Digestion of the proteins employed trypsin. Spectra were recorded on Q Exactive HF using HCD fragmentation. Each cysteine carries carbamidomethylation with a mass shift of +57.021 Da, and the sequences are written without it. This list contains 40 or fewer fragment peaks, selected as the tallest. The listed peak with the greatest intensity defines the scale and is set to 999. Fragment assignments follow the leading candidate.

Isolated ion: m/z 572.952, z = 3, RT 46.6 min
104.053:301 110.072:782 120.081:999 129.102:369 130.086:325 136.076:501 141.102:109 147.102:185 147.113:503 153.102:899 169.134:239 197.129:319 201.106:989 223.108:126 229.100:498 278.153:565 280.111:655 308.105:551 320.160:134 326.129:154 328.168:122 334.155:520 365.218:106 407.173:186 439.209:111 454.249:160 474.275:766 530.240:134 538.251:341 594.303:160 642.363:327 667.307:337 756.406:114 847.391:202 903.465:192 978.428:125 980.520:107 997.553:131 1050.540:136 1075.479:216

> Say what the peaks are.
M immonium 104.053, H immonium 110.072, F immonium 120.081, y1-H2O 129.102, y1-NH3 130.086, y1 147.113, internal-PV-CO 169.134, internal-PV 197.129, a2 201.106, b2 229.100, y2 278.153, internal-GMH 326.129, internal-PVM 328.168, b6++ 334.155, internal-PAPV 365.218, internal-IGMH 439.209, y4 474.275, b5 530.240, b9++ 538.251, y10++ 594.303, y6 642.363, b6 667.307, y7 756.406, y8 903.465, y9 1050.540, b9 1075.479

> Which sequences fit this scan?
PMIGMHFFNPAPVMK, probability 99%